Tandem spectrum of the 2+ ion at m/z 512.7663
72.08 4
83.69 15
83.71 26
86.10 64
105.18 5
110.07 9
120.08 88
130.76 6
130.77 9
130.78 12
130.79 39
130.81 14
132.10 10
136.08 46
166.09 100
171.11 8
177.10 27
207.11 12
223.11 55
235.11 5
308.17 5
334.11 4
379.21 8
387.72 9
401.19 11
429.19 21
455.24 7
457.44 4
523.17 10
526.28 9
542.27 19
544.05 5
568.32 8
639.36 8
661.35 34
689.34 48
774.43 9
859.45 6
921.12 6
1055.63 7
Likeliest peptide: YAGHIFLGF
P(correct): 99%
Also possible: none
Modifications: none
Elemental formula: C52H69N11O11
Precursor mass error: +0.2 ppm
Explained intensity: 69%
Bond coverage: 6 of 8
Organism: Homo sapiens
Observed mass: 1023.518 Da
Order taken from the database: Y1-A2, G3-H4
Peak identities: y1 at 166.09 | immonium F at 120.08 | immonium L/I at 86.10 | y2 at 223.11 | b6 at 689.34 | immonium Y at 136.08 | a6 at 661.35 | b4 at 429.19 | b5 at 542.27 | a2 at 207.11 | a4 at 401.19 | immonium H at 110.07 | internal LG at 171.11 | internal AGHI at 379.21 | internal GHIF at 455.24 | b8 at 859.45 | internal GHI at 308.17 | b2 at 235.11

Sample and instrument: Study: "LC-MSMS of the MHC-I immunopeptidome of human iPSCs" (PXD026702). Organism of origin: Homo sapiens. The peptides under study were measured in the absence of a protease digestion step. Instrument: Q Exactive HF.